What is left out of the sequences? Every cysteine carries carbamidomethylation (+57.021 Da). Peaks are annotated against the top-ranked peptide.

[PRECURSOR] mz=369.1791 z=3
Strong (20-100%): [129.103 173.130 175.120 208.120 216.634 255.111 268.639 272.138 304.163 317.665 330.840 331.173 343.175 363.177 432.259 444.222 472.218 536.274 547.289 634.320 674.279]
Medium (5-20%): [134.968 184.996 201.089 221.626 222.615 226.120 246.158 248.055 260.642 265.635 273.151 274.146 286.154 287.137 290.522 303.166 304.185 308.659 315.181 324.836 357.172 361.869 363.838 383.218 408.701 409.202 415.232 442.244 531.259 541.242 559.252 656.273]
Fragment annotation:
y1 175.120
y2 304.163
y3 432.259
y3(2+) 216.634
y4 547.289
y4(2+) 274.146
y5 634.320
y5(2+) 317.665
y8(3+) 330.840
b2 272.138
b3 343.175
b4 472.218
b5 559.252
b6 674.279
y2-H2O 286.154
y2-NH3 287.137
y3-NH3 415.232
y3-NH3(2+) 208.120
y4-NH3(2+) 265.635
y5-H2O(2+) 308.659
y7-H2O(2+) 408.701
b2-NH3 255.111
b5-H2O 541.242
b6-H2O 656.273
a3 315.181
a4 444.222
a5 531.259
p-H2O(3+) 363.177
int. AE 201.089
y8(3+)+i 331.173
Plausible peptides:
1. DRAESDKER, 0.99
Modifications: none
Elemental formula: C42H72N16O19
Precursor error: -0.4 ppm
Share of listed intensity explained: 68%
Bonds covered: 8 of 8
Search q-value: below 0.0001
Precursor neutral mass: 1104.515 Da
Order not shown by the fragments: none

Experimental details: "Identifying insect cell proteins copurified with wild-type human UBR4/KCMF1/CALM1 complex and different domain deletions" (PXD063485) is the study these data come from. The biological material was derived from Trichoplusia ni. Sample details: strain: High Five cells; material: purified recombinant human UBR4/KCMF1/CALM1 complex with copurified insect proteins; extract: HisTrap affinity and size-exclusion purification. For digestion, trypsin was used. Acquired on Orbitrap Exploris 480 with HCD.